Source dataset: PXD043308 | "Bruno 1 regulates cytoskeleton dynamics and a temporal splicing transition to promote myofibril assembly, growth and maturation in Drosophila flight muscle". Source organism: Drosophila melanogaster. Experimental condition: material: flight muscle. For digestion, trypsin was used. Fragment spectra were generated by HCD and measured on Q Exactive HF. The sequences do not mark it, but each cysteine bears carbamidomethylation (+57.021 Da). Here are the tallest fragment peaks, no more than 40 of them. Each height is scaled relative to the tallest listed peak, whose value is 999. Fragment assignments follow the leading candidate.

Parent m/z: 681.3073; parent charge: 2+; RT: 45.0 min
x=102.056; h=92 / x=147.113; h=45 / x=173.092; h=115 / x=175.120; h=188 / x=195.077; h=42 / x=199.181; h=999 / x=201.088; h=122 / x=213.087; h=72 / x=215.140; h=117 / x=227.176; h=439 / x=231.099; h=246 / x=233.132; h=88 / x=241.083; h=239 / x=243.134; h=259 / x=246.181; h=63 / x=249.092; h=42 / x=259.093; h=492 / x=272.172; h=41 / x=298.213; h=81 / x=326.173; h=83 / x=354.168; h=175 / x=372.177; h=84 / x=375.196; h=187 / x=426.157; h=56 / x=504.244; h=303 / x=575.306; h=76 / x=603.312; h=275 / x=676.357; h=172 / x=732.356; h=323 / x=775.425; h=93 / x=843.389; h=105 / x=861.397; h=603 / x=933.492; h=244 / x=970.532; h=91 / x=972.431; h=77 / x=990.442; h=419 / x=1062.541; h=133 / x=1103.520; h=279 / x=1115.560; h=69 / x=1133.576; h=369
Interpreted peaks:
175.120,y1 +R
375.196,y3 +AE
504.244,y4 +E
603.312,y5 +V
732.356,y6 +E
861.397,y7 +E
990.442,y8 +E
1103.520,y9 +L
259.093,b2 +EE
372.177,b3 +L
843.389,y7-H2O
972.431,y8-H2O
241.083,b2-H2O
354.168,b3-H2O
102.056,a1
231.099,a2
173.092,int EA-CO
201.088,int EA
215.140,int EL-CO
243.134,int EL
Best candidate: EELEEEVEAER (secure, 99%)
PTMs: none | Chemical formula: C55H88N14O26 | Calculated mass: 1360.5994 Da | Precursor mass error: +0.5 ppm | Matched intensity: 59% | Bond coverage: 8 of 10 | Termini: one end was not made by the enzyme